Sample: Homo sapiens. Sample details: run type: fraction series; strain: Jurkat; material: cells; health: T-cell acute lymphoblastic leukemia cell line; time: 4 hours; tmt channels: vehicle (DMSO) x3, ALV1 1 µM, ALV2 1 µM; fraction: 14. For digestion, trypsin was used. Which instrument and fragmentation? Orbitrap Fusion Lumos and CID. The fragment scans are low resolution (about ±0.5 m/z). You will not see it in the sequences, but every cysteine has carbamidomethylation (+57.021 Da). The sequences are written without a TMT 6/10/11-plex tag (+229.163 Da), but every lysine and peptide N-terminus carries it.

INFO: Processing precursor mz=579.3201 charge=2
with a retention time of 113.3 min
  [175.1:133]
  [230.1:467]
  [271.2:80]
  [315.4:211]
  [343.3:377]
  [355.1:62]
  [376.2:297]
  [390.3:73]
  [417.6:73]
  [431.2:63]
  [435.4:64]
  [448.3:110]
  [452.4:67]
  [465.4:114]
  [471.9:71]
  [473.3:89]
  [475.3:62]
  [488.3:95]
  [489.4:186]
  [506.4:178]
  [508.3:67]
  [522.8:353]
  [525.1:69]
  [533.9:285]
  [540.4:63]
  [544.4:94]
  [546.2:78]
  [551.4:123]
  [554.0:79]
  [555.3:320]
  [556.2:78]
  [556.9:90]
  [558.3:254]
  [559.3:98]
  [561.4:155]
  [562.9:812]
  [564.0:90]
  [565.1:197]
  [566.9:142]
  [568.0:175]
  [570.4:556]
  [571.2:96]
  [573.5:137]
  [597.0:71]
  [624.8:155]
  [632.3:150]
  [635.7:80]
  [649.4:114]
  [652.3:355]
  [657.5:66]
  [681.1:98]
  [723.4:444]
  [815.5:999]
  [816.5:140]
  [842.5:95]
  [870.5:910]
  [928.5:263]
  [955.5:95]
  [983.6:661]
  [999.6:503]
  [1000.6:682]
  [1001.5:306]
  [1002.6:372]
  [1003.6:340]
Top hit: LYGCFLR
Confidence in the match: 0.99
Modified residues: only the fixed ones
Calculated monoisotopic mass: 1156.6266 Da
Intensity explained: 39%
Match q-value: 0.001
Protein: Anaphase-promoting complex subunit 2 (ANAPC2, Q9UJX6)
Residues: 176-182
Organism: Homo sapiens
Order not fixed by the main ion series: G3-C4
Interpreted peaks:
  [175.1:133] <y1>
  [230.1:467] <n/a>
  [271.2:80] <y2-17>
  [315.4:211] <a1>
  [343.3:377] <b1>
  [355.1:62] <n/a>
  [376.2:297] <n/a>
  [390.3:73] <n/a>
  [417.6:73] <n/a>
  [431.2:63] <n/a>
  [435.4:64] <y3>
  [448.3:110] <n/a>
  [452.4:67] <n/a>
  [465.4:114] <n/a>
  [471.9:71] <n/a>
  [473.3:89] <n/a>
  [475.3:62] <n/a>
  [488.3:95] <b2-18>
  [489.4:186] <b2-17>
  [506.4:178] <b2>
  [508.3:67] <n/a>
  [522.8:353] <n/a>
  [525.1:69] <n/a>
  [533.9:285] <n/a>
  [540.4:63] <n/a>
  [544.4:94] <n/a>
  [546.2:78] <n/a>
  [551.4:123] <n/a>
  [554.0:79] <n/a>
  [555.3:320] <n/a>
  [556.2:78] <n/a>
  [556.9:90] <n/a>
  [558.3:254] <n/a>
  [559.3:98] <n/a>
  [561.4:155] <n/a>
  [562.9:812] <n/a>
  [564.0:90] <n/a>
  [565.1:197] <n/a>
  [566.9:142] <n/a>
  [568.0:175] <n/a>
  [570.4:556] <p-18(2+)>
  [571.2:96] <n/a>
  [573.5:137] <n/a>
  [597.0:71] <n/a>
  [624.8:155] <n/a>
  [632.3:150] <n/a>
  [635.7:80] <n/a>
  [649.4:114] <n/a>
  [652.3:355] <y5>
  [657.5:66] <n/a>
  [681.1:98] <n/a>
  [723.4:444] <b4>
  [815.5:999] <y6>
  [816.5:140] <y6 M+1>
  [842.5:95] <a5>
  [870.5:910] <b5>
  [928.5:263] <n/a>
  [955.5:95] <a6>
  [983.6:661] <b6>
  [999.6:503] <n/a>
  [1000.6:682] <n/a>
  [1001.5:306] <n/a>
  [1002.6:372] <n/a>
  [1003.6:340] <n/a>